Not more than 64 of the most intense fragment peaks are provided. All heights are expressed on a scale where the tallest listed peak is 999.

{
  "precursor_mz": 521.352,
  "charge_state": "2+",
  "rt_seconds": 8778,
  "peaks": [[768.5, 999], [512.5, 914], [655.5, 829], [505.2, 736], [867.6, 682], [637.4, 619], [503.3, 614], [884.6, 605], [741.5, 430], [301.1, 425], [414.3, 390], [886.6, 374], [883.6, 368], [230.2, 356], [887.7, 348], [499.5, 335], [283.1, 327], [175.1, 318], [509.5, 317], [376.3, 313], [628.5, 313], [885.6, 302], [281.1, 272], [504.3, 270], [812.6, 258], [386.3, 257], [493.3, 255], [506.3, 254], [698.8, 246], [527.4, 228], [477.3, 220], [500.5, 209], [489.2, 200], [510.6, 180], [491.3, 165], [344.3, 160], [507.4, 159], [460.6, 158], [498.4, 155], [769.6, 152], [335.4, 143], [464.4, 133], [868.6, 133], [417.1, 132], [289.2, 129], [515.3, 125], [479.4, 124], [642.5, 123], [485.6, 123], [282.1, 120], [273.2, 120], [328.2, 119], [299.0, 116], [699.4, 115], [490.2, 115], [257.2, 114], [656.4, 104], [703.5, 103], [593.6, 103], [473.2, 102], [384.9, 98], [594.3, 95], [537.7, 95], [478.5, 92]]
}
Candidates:
* (tmt)-AILQLVR | 0.50
* (tmt)-ALLQLVR | 0.50
These differ only by I and L, which have the same mass.
Measured neutral mass: 1040.689 Da
Assigned peaks, taking the likeliest candidate: 175.1 -> y1; 515.3 -> y4; 628.5 -> y5; 741.5 -> y6; 301.1 -> b1; 414.3 -> b2; 527.4 -> b3; 655.5 -> b4; 768.5 -> b5; 867.6 -> b6; 257.2 -> y2-NH3; 637.4 -> b4-H2O; 273.2 -> a1; 386.3 -> a2; 499.5 -> a3; 512.5 -> precursor-H2O++; 656.4 -> b4 M+1; 769.6 -> b5 M+1; 868.6 -> b6 M+1

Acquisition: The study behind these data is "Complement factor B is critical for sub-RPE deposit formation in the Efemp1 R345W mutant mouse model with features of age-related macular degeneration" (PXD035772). Source organism: Mus musculus. Proteins were digested with trypsin. Instrument used: Orbitrap Fusion Lumos. Fragmentation used: CID. Fragments were measured at unit resolution, so match them within 0.5 m/z.